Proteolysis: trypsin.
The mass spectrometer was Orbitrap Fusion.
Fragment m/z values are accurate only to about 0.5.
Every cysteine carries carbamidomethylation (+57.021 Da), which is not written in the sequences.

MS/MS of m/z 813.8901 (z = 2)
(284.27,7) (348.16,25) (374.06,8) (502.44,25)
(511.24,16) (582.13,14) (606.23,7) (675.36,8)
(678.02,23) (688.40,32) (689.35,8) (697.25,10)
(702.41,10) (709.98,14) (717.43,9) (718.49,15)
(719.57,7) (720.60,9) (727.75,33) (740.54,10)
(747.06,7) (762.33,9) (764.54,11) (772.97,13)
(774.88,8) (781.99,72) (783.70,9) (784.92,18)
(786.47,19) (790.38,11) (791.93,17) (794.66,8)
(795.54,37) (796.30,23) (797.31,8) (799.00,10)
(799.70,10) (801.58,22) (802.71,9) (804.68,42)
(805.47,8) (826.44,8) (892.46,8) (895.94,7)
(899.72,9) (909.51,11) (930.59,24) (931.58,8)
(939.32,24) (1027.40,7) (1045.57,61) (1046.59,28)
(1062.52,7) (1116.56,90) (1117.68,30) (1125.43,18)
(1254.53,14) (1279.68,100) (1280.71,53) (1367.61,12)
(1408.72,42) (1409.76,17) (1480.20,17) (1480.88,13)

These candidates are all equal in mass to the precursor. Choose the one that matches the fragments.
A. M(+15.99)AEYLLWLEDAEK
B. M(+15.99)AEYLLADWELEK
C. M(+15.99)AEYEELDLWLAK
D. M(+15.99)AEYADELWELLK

Pick D, M(+15.99)AEYADELWELLK. b and y ions matched: 10 for A, 9 for B, 9 for C and 20 for D.

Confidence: very high
Explained peaks:
348.16,b3
502.44,y4
511.24,b4
582.13,b5
688.40,y5
689.35,y5+i
697.25,b6
740.54,y12^2
801.58,y6
802.71,y6+i
804.68,precursor-H2O^2
826.44,b7
930.59,y7
931.58,y7+i
939.32,b8
1045.57,y8
1046.59,y8+i
1116.56,y9
1117.68,y9+i
1125.43,b9
1254.53,b10
1279.68,y10
1280.71,y10+i
1367.61,b11
1408.72,y11
1409.76,y11+i